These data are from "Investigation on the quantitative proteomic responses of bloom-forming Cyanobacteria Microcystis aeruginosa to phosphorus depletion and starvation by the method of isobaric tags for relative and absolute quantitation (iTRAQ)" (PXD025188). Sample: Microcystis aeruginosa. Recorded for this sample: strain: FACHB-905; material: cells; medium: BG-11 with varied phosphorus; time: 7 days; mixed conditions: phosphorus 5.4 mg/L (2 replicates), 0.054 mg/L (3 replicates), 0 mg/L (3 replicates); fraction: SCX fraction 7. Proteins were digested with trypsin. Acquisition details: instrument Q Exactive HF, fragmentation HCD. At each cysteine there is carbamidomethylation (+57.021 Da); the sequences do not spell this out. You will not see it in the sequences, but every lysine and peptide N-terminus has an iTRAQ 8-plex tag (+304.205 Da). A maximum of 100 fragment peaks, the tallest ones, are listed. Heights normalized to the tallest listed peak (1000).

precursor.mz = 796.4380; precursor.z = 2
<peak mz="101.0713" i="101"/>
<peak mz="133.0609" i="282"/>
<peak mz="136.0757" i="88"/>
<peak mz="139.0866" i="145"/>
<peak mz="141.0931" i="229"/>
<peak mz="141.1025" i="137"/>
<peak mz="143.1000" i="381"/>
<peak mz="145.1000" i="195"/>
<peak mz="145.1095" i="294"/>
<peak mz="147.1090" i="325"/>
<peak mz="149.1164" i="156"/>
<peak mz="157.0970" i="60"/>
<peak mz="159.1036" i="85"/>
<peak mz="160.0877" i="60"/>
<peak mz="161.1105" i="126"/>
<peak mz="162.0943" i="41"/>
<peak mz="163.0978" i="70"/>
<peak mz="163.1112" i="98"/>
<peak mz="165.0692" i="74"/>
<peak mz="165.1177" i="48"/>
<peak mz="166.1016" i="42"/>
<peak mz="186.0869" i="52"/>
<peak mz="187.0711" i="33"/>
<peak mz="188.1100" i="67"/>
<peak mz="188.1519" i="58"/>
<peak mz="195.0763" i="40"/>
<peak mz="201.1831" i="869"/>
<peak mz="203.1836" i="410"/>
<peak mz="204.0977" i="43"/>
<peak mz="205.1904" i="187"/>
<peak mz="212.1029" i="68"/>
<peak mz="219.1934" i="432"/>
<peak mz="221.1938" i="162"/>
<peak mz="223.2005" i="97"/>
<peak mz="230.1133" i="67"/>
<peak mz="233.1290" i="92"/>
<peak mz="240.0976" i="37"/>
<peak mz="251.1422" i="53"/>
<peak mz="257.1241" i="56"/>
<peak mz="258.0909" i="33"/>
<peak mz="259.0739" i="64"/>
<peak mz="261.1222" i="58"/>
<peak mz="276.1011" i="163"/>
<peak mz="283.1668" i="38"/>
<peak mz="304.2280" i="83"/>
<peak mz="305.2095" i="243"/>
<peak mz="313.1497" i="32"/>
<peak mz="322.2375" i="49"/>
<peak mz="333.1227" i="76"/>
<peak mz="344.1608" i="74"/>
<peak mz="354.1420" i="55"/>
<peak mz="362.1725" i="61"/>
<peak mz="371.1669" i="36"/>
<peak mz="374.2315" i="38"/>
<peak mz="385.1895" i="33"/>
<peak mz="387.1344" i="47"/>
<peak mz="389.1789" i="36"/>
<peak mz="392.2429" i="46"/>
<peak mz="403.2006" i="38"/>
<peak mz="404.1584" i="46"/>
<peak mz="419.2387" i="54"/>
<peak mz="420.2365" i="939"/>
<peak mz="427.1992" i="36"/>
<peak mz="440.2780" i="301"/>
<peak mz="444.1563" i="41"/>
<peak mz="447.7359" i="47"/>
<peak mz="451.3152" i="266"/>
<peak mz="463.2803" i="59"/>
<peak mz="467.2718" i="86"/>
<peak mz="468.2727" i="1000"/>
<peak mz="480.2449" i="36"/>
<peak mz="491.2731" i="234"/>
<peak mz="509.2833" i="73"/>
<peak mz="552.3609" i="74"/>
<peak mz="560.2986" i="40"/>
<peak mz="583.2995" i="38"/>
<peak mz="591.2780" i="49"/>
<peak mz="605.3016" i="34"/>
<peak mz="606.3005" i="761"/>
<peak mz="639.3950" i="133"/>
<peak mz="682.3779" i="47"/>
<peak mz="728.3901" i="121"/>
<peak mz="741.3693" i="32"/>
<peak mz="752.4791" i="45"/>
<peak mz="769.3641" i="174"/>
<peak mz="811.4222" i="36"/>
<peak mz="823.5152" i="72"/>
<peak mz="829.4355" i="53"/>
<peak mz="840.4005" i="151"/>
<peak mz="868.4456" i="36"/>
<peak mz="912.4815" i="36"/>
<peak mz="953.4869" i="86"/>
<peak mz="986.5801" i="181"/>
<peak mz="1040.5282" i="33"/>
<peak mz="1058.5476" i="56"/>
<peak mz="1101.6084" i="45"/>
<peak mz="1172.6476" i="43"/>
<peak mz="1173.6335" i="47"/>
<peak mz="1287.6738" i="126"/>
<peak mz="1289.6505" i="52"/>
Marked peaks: 451.3152 = y1, 552.3609 = y2, 639.3950 = y3, 752.4791 = y4, 823.5152 = y5, 986.5801 = y6, 1101.6084 = y7, 1172.6476 = y8, 420.2365 = b1, 491.2731 = b2, 606.3005 = b3, 769.3641 = b4, 840.4005 = b5, 953.4869 = b6, 1040.5282 = b7, 392.2429 = a1, 463.2803 = a2, 741.3693 = a4, 136.0757 = imm(Y), 305.2095 = whole tag
Likeliest peptide: DAN(deam)YALSTK
Confidence: confident, 99%
Alternative assignments: -
Modified residues: deamidation on N3
Calculated monoisotopic mass: 1590.8715 Da
Matched intensity: 29%
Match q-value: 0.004
Protein: peptidylprolyl isomerase (MAE_13090, B0JTU3)
Residues: 96-104
Protein's organism: Microcystis aeruginosa